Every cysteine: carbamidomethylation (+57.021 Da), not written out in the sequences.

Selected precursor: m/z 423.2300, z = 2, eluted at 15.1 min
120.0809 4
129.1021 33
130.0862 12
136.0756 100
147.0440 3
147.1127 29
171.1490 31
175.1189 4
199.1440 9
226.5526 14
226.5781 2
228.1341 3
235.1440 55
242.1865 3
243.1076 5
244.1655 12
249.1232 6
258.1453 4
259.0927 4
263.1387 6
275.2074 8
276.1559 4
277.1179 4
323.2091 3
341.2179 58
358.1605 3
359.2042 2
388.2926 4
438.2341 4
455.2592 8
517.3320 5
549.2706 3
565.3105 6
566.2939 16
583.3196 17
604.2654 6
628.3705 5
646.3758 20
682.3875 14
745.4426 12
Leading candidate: YVQNPPK
Estimated confidence: almost certain
Next best: none
Mods: none | Calculated mass: 844.4443 Da | From protein: Maltose-binding periplasmic protein (Ferpe_0984, H9UC51) | Position in protein: 137-143 | Protein's organism: Fervidobacterium pennivorans | Cleavage: one end was not made by the enzyme
Explained peaks:
- y1, 147.1127
- y2, 244.1655
- y3, 341.2179
- y4, 455.2592
- y4++, 228.1341
- y5, 583.3196
- y6, 682.3875
- b2, 263.1387
- y1-H2O, 129.1021
- y1-NH3, 130.0862
- y3-H2O, 323.2091
- y4-NH3, 438.2341
- y5-NH3, 566.2939
- a2, 235.1440
- int QN, 243.1076
- imm. Y, 136.0756

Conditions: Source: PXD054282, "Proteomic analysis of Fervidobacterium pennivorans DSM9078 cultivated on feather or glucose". The sample was sourced from Fervidobacterium pennivorans DSM 9078. Sample conditions: strain: DSM 9078; genome: CP003260. The proteins underwent trypsin digestion. What were the spectra measured on? Orbitrap Exploris 480.